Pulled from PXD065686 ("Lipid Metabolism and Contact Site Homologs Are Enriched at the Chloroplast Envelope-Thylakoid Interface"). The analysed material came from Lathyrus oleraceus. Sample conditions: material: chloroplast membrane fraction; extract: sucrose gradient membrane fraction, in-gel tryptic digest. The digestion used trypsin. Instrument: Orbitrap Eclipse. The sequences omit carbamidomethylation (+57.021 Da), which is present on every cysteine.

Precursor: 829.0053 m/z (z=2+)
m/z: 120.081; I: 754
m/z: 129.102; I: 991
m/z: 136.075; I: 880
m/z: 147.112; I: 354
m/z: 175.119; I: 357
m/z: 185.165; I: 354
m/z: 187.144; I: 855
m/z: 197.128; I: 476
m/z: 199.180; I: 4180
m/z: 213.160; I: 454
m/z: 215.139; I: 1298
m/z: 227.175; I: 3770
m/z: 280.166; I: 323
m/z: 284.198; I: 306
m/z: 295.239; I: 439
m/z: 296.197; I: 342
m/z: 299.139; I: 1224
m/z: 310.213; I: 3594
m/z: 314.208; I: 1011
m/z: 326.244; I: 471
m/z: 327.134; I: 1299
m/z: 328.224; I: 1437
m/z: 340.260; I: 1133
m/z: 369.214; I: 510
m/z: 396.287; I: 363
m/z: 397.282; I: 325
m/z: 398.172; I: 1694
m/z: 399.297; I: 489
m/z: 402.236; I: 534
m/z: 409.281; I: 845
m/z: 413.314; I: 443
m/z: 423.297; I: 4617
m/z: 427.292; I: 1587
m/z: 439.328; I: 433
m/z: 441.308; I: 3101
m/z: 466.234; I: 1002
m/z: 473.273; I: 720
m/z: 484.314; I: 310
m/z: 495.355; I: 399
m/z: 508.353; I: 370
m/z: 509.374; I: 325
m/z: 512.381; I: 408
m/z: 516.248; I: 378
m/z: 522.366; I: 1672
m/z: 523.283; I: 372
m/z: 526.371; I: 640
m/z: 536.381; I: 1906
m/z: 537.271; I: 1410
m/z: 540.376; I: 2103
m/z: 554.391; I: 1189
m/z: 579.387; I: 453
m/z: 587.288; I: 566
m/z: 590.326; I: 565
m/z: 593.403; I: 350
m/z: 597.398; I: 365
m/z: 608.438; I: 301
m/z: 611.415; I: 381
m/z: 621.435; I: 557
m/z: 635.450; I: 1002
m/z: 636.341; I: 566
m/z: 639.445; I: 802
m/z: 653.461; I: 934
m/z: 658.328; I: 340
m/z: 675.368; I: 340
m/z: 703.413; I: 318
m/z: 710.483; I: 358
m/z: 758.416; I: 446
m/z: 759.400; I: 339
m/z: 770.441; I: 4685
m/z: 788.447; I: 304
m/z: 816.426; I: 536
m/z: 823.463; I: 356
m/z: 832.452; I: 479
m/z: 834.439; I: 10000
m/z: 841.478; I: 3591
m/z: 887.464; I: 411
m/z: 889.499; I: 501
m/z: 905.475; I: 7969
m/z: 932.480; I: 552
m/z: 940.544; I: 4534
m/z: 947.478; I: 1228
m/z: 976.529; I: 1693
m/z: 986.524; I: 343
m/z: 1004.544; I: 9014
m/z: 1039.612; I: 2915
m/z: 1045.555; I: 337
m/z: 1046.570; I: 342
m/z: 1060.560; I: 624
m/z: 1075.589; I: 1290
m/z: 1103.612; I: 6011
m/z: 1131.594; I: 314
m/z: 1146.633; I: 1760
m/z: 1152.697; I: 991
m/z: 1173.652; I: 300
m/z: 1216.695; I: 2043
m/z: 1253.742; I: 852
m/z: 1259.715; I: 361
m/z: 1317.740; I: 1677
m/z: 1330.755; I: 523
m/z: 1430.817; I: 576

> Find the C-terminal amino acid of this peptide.
K (lysine).

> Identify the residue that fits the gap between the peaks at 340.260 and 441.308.
Spacing 101.048 -> threonine (T), residue mass 101.048.

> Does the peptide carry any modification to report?
The answer is yes: oxidation on M13.

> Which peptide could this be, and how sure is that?
LILTLVVAPTVAM(+15.99)ATK 99%

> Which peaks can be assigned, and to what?
| m/z | ion |
|---|---|
| 834.439 | y8+ |
| 1004.544 | y10+ |
| 905.475 | y9+ |
| 1103.612 | y11+ |
| 770.441 | y8-CH4SO+ |
| 423.297 | b4-H2O+ |
| 940.544 | y10-CH4SO+ |
| 199.180 | a2+ |
| 227.175 | b2+ |
| 841.478 | y9-CH4SO+ |
| 441.308 | b4+ |
| 1039.612 | y11-CH4SO+ |
| 1216.695 | y12+ |
| 536.381 | b5-H2O+ |
| 1317.740 | y13+ |
| 427.292 | int. LTLV |
| 537.271 | y5+ |
| 215.139 | int. LT |
| 554.391 | b5+ |
| 340.260 | b3+ |
| 314.208 | int. TLV |
| 466.234 | y4+ |
| 635.450 | b6-H2O+ |
| 129.102 | y1-H2O+ |
| 1152.697 | y12-CH4SO+ |
| 653.461 | b6+ |
| 187.144 | int. LT-CO |
| 1253.742 | y13-CH4SO+ |
| 473.273 | y5-CH4SO+ |
| 1430.817 | y14+ |
| 587.288 | int. PTVAM(+15.99)A |
| 636.341 | y6+ |
| 816.426 | y8-H2O+ |
| 402.236 | y4-CH4SO+ |
| 369.214 | int. VAPT |
| 197.128 | int. LT-H2O |
| 213.160 | int. LV |
| 413.314 | a4+ |
| 887.464 | y9-H2O+ |
| 516.248 | int. PTVAM(+15.99) |
| 185.165 | int. LV-CO |
| 147.112 | y1+ |
| 986.524 | y10-H2O+ |
| 296.197 | int. TLV-H2O |
Likely interfering peptide: IITHPNFNGNTLDNDIMLIKLSSPATLNSR (4+, m/z 828.19): y1+ 175.119, b3+ 328.224, y5+ 590.326, y7+ 758.416, y9+ 932.480, y11+ 1173.652